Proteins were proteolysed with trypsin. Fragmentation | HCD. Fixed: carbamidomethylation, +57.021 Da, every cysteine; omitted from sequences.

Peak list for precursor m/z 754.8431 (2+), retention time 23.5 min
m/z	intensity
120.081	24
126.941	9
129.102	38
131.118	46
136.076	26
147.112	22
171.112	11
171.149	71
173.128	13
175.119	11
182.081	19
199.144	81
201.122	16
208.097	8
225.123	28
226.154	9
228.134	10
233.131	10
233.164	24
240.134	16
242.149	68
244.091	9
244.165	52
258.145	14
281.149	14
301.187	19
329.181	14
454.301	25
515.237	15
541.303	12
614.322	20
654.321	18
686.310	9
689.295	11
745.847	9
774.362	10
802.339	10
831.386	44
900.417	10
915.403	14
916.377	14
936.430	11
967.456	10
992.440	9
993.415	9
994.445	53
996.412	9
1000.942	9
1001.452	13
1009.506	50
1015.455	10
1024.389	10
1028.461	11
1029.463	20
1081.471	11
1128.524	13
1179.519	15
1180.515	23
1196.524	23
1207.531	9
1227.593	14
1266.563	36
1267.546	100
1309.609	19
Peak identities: 1267.546 is y11 | 242.149 is b2 | 994.445 is y8 | 244.165 is y2 | 831.386 is y7 | 129.102 is y1-H2O | 225.123 is b2-NH3 | 136.076 is imm. Y | 454.301 is y4 | 1180.515 is y10 | 147.112 is y1 | 301.187 is a3 | 329.181 is b3 | 689.295 is y12-H2O^2 | 774.362 is y6 | 745.847 is p-H2O^2 | 226.154 is y2-H2O
Ranked matches:
* LQSGQ[Deamidated]YGCCPLPK | good, 85%
* something else | speculative, 15%
Modifications: deamidation on Q5
Mass error: -5.5 ppm
Share of listed intensity explained: 40%
Order taken from the database: L1-Q2, G4-Q5, P10-L11